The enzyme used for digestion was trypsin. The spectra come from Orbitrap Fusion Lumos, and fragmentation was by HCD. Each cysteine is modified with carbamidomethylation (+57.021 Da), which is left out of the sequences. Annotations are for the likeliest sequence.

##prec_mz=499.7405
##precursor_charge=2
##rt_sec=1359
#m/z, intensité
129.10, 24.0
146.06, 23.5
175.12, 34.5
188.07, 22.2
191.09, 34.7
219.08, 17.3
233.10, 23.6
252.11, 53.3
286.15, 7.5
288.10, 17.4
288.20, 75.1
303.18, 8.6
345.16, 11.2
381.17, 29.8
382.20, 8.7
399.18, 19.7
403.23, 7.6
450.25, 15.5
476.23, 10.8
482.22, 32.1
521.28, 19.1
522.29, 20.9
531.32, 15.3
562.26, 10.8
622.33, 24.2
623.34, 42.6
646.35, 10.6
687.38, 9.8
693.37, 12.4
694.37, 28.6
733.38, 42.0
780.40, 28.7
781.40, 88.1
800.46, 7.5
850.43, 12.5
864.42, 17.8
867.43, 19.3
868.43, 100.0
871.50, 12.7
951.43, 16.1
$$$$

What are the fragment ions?
175.12 y_1 +R; 303.18 y_2 +Q; 450.25 y_3 +F; 521.28 y_4 +A; 622.33 y_5 +T; 693.37 y_6 +A; 780.40 y_7 +S; 867.43 y_8 +S; 219.08 b_2 +MS; 286.15 y_2-NH3; 191.09 a_2

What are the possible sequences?
1. MSSATAFQR | near certain, 99%

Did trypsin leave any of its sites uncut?
Zero missed sites.